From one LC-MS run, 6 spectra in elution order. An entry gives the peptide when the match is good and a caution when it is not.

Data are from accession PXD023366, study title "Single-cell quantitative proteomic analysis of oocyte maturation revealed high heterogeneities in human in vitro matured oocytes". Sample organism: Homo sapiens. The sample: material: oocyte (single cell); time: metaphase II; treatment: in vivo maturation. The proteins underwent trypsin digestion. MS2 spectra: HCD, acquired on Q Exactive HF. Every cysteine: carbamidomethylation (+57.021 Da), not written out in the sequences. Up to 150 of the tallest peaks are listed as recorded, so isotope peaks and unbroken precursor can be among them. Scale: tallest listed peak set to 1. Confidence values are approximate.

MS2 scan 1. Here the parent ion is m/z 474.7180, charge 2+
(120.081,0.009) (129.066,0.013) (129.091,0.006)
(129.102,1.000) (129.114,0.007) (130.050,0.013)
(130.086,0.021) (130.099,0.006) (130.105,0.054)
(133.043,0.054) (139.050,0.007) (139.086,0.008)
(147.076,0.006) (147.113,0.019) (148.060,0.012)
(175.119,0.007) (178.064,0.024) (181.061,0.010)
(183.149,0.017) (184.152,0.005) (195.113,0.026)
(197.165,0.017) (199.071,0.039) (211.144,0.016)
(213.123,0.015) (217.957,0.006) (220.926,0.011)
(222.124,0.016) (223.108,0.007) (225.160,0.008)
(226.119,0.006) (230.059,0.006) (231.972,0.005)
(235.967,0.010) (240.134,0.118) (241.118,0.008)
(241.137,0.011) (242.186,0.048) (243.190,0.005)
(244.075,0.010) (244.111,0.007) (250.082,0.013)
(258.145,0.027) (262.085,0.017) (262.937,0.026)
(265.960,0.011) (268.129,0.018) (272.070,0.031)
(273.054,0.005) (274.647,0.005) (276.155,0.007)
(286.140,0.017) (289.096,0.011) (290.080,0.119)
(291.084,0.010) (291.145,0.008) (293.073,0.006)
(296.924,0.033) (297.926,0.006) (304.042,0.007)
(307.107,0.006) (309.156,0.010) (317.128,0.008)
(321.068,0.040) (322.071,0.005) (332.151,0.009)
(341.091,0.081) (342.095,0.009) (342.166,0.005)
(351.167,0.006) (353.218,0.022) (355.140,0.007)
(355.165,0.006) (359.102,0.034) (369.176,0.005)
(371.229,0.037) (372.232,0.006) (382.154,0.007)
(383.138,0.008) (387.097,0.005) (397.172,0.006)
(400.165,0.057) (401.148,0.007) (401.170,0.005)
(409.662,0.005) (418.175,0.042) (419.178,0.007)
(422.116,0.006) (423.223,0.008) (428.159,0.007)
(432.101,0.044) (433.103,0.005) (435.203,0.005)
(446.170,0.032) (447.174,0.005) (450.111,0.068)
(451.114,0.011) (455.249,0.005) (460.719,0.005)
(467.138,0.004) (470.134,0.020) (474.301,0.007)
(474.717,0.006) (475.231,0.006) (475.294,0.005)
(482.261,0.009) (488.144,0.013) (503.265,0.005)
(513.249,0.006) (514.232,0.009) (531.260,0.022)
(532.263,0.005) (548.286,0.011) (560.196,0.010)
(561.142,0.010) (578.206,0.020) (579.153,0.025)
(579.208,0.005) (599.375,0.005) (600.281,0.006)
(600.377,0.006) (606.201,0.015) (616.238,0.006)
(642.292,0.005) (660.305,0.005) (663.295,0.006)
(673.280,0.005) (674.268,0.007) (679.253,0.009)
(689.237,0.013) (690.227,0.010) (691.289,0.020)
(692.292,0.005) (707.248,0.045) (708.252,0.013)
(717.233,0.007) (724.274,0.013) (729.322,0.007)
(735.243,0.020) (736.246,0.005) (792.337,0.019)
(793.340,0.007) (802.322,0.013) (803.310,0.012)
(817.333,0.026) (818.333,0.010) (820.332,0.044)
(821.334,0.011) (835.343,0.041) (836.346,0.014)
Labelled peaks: 147.113 (y1 +K), 258.145 (y2 +E[Dehydrated]), 418.175 (y3 +C), 578.206 (y4 +C), 707.248 (y5 +E), 835.343 (y6 +K), 242.186 (b2 +IK), 371.229 (b3 +E), 531.260 (b4 +C), 691.289 (b5 +C), 802.322 (b6 +E[Dehydrated]), 129.102 (y1-H2O), 130.086 (y1-NH3), 240.134 (y2-H2O), 241.118 (y2-NH3), 400.165 (y3-H2O), 401.148 (y3-NH3), 560.196 (y4-H2O), 689.237 (y5-H2O), 690.227 (y5-NH3), 817.333 (y6-H2O), 409.662 (y6-NH3²⁺), 225.160 (b2-NH3), 353.218 (b3-H2O), 513.249 (b4-H2O), 514.232 (b4-NH3), 673.280 (b5-H2O), 674.268 (b5-NH3), 503.265 (a4), 663.295 (a5), 474.717 (precursor²⁺), 432.101 (CCE[Dehydrated] internal), 450.111 (ECC internal), 561.142 (ECCE[Dehydrated] internal), 133.043 (immonium C(cam)), 241.137 (y2-H2O iso1), 243.190 (b2 iso1), 372.232 (b3 iso1), 401.170 (y3-H2O iso1), 419.178 (y3 iso1), 433.103 (CCE[Dehydrated] internal iso1), 451.114 (ECC internal iso1), 532.263 (b4 iso1), 579.208 (y4 iso1), 692.292 (b5 iso1), 708.252 (y5 iso1), 818.333 (y6-H2O iso1), 836.346 (y6 iso1)
Candidates:
1. IKECCE[Dehydrated]K, 45%
2. LKECCE[Dehydrated]K, 45%
The sequence fits with Ile and with Leu.

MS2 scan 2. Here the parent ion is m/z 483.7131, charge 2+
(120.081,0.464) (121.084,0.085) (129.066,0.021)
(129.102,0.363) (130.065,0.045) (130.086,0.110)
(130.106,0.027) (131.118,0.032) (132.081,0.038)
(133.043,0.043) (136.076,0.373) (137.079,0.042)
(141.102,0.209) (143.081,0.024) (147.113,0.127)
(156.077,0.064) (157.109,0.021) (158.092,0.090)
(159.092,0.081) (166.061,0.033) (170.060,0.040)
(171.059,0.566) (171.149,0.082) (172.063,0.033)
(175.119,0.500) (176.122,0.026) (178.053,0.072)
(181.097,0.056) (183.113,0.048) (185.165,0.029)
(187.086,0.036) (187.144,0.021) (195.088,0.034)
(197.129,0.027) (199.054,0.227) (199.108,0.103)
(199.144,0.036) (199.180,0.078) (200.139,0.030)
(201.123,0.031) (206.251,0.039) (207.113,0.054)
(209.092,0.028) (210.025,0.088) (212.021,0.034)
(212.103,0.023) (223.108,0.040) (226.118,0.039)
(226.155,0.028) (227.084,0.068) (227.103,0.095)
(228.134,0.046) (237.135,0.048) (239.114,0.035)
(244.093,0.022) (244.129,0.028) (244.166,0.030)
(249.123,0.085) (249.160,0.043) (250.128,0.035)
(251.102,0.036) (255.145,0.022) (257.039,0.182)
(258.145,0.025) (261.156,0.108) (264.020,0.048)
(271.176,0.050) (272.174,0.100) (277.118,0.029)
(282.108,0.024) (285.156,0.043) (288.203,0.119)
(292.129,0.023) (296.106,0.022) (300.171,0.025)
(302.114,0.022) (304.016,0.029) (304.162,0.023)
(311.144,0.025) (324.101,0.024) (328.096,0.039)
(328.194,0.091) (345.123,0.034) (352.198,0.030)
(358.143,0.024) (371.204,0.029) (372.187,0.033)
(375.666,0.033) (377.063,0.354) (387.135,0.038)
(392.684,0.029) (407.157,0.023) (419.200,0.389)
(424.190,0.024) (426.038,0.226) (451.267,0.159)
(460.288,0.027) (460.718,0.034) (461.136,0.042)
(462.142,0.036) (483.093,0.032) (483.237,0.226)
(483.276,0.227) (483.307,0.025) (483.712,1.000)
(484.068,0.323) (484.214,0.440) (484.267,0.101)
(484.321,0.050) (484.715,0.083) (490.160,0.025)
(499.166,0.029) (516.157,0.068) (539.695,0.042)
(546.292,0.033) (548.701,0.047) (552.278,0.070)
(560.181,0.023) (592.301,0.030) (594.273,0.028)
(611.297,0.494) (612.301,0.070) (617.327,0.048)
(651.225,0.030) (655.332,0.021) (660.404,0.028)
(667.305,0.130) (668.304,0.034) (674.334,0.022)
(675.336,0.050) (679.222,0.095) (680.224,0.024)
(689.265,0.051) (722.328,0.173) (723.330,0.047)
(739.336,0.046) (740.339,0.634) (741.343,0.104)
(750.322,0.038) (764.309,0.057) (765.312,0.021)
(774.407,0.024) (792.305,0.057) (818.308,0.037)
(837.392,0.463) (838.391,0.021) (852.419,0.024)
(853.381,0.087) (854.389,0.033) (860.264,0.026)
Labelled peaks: -
Candidates: unknown

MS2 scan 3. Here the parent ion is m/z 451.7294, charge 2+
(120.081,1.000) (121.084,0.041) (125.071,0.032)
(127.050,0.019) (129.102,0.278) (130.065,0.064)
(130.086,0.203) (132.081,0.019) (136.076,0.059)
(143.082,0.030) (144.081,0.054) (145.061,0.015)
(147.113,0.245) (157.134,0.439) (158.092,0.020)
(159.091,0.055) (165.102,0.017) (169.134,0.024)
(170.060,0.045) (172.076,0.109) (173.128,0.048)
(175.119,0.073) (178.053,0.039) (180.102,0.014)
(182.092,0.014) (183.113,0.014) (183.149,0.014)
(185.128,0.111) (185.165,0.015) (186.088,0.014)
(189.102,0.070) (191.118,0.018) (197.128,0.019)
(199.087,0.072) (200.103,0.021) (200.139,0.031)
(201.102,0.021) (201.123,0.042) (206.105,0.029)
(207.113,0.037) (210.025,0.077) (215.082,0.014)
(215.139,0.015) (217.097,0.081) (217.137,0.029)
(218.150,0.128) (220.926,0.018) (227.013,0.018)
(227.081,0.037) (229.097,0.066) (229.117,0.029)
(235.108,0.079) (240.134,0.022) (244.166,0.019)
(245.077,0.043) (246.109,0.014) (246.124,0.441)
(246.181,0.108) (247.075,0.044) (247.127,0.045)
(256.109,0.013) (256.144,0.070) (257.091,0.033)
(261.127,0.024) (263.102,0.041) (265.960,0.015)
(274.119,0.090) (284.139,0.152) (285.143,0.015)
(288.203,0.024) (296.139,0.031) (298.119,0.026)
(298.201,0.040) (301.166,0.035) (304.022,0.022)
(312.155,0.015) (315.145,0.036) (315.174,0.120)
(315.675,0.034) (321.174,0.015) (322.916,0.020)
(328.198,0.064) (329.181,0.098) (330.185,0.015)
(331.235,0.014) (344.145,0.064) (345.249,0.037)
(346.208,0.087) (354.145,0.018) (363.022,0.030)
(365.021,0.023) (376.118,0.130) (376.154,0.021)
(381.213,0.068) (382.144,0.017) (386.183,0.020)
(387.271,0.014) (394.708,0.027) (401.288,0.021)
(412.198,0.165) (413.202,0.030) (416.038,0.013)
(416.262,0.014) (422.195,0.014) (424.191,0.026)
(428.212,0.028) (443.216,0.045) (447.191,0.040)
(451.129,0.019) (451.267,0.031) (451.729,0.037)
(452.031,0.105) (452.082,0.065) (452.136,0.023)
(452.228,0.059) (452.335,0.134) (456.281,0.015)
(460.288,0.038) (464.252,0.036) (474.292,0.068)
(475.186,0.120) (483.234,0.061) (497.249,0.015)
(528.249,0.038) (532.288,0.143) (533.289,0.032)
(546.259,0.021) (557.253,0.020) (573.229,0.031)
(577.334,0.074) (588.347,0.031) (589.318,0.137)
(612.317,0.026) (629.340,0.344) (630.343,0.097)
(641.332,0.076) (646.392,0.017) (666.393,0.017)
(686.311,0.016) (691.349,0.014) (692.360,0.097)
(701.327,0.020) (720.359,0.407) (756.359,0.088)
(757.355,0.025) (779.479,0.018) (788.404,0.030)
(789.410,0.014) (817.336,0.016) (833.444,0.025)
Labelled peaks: 147.113 (y1 +K), 218.150 (y2 +A), 346.208 (y3 +Q), 532.288 (y4 +W), 629.340 (y5 +P), 315.174 (y5²⁺), 127.050 (b2 +GS[Dehydrated]), 274.119 (b3 +F), 557.253 (b5 +PW), 129.102 (y1-H2O), 130.086 (y1-NH3), 200.139 (y2-H2O), 201.123 (y2-NH3), 328.198 (y3-H2O), 329.181 (y3-NH3), 612.317 (y5-NH3), 256.109 (b3-H2O), 246.124 (a3), 443.216 (precursor-NH3²⁺), 451.729 (precursor²⁺), 386.183 (WQA internal), 412.198 (PWQ internal), 483.234 (PWQA internal), 120.081 (immonium F), 159.091 (immonium W), 121.084 (immonium F iso1), 247.127 (a3 iso1), 315.675 (y5²⁺ iso1), 330.185 (y3-NH3 iso1), 413.202 (PWQ internal iso1), 533.289 (y4 iso1), 630.343 (y5 iso1)
Candidates:
1. GS[Dehydrated]FPWQAK, 85%
2. anything else, 15%
Modified residues: dehydration on S2
Monoisotopic mass: 901.4446 Da

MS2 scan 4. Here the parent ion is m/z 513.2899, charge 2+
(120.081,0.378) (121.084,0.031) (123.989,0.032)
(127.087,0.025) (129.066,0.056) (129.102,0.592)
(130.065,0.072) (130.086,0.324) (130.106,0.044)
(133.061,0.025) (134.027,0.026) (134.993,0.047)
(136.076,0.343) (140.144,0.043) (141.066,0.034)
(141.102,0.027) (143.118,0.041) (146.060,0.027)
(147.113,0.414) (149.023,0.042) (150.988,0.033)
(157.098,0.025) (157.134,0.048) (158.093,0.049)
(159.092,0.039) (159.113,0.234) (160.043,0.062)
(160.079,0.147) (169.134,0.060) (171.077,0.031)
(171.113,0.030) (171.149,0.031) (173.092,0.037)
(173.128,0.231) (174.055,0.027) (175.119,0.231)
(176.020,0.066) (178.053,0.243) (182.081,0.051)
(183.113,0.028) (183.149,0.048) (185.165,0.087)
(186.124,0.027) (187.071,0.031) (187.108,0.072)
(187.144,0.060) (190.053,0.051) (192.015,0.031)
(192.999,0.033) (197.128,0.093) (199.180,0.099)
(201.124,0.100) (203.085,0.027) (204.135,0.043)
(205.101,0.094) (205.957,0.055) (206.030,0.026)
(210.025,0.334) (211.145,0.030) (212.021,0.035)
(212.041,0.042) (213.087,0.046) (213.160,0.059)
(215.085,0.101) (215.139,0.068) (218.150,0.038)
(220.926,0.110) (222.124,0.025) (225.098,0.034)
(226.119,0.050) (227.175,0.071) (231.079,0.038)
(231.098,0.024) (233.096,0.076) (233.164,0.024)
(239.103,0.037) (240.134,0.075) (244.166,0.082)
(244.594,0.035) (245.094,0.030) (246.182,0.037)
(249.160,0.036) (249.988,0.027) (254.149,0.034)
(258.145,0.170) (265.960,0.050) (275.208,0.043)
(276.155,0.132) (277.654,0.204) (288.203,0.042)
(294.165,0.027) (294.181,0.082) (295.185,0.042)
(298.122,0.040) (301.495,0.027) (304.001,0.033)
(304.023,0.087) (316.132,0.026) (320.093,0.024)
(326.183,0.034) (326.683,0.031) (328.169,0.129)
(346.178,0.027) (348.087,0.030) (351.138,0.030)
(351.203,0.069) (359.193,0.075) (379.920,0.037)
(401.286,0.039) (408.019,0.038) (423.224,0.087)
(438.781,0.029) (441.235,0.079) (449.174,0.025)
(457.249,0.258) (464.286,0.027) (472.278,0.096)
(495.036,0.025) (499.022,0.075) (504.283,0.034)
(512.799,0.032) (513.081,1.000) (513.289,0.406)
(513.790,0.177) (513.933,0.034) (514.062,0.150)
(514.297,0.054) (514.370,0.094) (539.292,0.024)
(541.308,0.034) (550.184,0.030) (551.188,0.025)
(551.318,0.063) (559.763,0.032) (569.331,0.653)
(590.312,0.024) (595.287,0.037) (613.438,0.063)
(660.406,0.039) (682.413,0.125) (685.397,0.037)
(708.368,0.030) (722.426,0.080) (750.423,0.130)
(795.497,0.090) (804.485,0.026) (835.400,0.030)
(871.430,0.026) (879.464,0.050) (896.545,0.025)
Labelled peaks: 147.113 (y1 +K), 276.155 (y2 +E), 472.278 (y4 +PV), 569.331 (y5 +P), 682.413 (y6 +L), 795.497 (y7 +I), 231.079 (b2 +M[Oxidation]T[Dehydrated]), 457.249 (b4 +IL), 750.423 (b7 +PPV), 879.464 (b8 +E), 129.102 (y1-H2O), 130.086 (y1-NH3), 258.145 (y2-H2O), 551.318 (y5-H2O), 203.085 (a2), 722.426 (a7), 504.283 (precursor-H2O²⁺), 513.289 (precursor²⁺), 294.181 (PPV internal), 423.224 (PPVE internal), 130.106 (y1-H2O iso1), 513.790 (precursor²⁺ iso1)
Candidates:
1. M[Oxidation]T[Dehydrated]ILPPVEK, 90%
Modified residues: oxidation on M1 and dehydration on T2
Monoisotopic mass: 1024.5627 Da
Protein match: Alanine aminotransferase 2 (GPT2, Q8TD30)
Taxon: Homo sapiens

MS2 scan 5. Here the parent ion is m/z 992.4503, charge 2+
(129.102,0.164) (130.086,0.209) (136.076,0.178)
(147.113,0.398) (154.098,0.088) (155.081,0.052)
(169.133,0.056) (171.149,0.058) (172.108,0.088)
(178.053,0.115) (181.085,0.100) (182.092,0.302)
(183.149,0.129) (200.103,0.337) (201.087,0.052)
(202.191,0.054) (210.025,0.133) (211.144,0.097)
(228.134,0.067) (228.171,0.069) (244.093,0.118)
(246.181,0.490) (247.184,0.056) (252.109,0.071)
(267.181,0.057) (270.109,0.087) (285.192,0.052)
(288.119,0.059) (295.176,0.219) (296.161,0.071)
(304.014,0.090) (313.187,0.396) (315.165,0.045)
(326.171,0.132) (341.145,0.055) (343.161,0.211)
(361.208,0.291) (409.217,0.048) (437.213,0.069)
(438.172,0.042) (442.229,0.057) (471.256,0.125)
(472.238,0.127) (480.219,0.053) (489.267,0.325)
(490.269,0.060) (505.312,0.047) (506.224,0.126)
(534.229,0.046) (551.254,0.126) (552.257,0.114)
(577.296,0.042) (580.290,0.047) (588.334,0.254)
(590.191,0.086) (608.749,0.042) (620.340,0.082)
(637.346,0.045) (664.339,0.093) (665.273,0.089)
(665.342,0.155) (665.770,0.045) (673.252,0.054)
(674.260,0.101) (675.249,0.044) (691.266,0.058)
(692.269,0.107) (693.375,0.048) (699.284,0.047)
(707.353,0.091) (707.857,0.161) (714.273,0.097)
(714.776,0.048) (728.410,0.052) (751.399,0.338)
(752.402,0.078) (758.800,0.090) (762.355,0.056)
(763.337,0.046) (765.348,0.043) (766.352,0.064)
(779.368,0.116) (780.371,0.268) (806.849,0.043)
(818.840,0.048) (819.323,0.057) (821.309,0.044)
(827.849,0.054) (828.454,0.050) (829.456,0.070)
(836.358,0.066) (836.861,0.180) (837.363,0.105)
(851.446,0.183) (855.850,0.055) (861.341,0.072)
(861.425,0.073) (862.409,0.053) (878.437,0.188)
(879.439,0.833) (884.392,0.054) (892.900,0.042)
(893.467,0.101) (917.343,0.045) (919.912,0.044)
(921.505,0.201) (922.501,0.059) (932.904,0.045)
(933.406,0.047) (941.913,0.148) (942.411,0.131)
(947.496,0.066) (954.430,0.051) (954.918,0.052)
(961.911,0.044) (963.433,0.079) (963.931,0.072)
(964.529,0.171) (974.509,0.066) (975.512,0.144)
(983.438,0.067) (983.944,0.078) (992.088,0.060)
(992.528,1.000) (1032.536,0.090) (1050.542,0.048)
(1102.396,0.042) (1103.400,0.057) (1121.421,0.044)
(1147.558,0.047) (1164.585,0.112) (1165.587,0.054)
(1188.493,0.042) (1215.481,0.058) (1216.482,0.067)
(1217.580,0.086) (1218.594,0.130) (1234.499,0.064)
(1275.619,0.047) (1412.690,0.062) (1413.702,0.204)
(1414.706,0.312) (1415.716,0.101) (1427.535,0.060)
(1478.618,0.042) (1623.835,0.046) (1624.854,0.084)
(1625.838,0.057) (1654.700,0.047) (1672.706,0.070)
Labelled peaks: 147.113 (y1 +K), 246.181 (y2 +V), 361.208 (y3 +D), 489.267 (y4 +Q), 588.334 (y5 +V), 751.399 (y6 +Y), 921.505 (y8 +GI), 1050.542 (y9 +E), 1164.585 (y10 +N), 836.358 (y14²⁺), 892.900 (y15²⁺ +I), 200.103 (b2 +QA), 313.187 (b3 +I), 691.266 (b6 +PLD[Cation:Fe]), 129.102 (y1-H2O), 130.086 (y1-NH3), 228.171 (y2-H2O), 471.256 (y4-H2O), 472.238 (y4-NH3), 1032.536 (y9-H2O), 1147.558 (y10-NH3), 1275.619 (y11-H2O), 827.849 (y14-NH3²⁺), 884.392 (y15-NH3²⁺), 919.912 (y16-NH3²⁺), 182.092 (b2-H2O), 295.176 (b3-H2O), 296.161 (b3-NH3), 505.312 (b5-H2O), 673.252 (b6-H2O), 1102.396 (b10-H2O), 1215.481 (b11-H2O), 172.108 (a2), 285.192 (a3), 983.438 (precursor-H2O²⁺), 343.161 (VQD internal), 442.229 (VQDV internal), 506.224 (YVQD internal), 136.076 (immonium Y), 247.184 (y2 iso1), 490.269 (y4 iso1), 752.402 (y6 iso1), 922.501 (y8 iso1), 983.944 (precursor-H2O²⁺ iso1), 1103.400 (b10-H2O iso1), 1165.587 (y10 iso1), 1216.482 (b11-H2O iso1)
Candidates:
1. QAIPLDENEGIYVQDVK + an iron(III) ion in place of three protons (+52.911 Da) (site open), 90%
Protein match: Major vault protein (MVP, Q14764)
Taxon: Homo sapiens

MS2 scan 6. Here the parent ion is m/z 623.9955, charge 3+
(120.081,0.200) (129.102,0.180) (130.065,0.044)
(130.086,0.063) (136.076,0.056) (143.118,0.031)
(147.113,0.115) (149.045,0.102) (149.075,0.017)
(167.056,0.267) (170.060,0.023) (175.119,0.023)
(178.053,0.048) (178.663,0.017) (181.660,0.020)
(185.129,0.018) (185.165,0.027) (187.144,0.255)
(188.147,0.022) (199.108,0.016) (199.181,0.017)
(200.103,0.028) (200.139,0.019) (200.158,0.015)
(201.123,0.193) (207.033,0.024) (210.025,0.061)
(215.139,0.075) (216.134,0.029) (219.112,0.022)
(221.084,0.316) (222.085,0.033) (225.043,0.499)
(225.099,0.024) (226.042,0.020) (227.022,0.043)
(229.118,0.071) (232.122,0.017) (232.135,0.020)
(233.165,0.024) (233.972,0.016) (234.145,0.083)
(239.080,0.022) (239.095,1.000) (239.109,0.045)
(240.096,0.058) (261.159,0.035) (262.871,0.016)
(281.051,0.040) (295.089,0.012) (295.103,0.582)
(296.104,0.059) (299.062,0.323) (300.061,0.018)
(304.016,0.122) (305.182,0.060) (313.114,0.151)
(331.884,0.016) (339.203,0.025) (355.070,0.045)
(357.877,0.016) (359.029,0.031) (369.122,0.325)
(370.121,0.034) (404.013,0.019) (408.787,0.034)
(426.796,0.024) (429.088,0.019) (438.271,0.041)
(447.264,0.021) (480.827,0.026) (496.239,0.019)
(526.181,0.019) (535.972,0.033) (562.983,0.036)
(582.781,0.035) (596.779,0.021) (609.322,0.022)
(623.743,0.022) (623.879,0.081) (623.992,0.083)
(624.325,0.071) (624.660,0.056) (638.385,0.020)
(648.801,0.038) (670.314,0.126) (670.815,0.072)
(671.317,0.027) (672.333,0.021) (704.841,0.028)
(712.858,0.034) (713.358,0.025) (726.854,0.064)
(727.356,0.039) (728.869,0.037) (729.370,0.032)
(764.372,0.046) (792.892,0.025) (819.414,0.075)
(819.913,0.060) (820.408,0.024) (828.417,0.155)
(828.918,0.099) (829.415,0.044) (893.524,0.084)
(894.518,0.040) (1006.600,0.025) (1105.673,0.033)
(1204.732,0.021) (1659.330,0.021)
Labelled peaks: 147.113 (y1 +K), 234.145 (y2 +S), 305.182 (y3 +A), 672.333 (y12²⁺), 728.869 (y13²⁺ +L), 828.417 (y15²⁺ +AQ), 215.139 (b2 +TL), 129.102 (y1-H2O), 130.086 (y1-NH3), 216.134 (y2-H2O), 201.123 (y4-NH3²⁺), 819.414 (y15-H2O²⁺), 187.144 (a2), 623.992 (precursor³⁺), 120.081 (immonium F), 188.147 (a2 iso1), 624.325 (precursor³⁺ iso1), 624.660 (precursor³⁺ iso2), 729.370 (y13²⁺ iso1), 819.913 (y15-H2O²⁺ iso1), 820.408 (y15-H2O²⁺ iso2), 828.918 (y15²⁺ iso1), 829.415 (y15²⁺ iso2)
Candidates:
1. TLAQLNPESSLFIIASK with a potassium ion in place of a proton (+37.956 Da) (unlocalised), 40%
2. anything else, 60%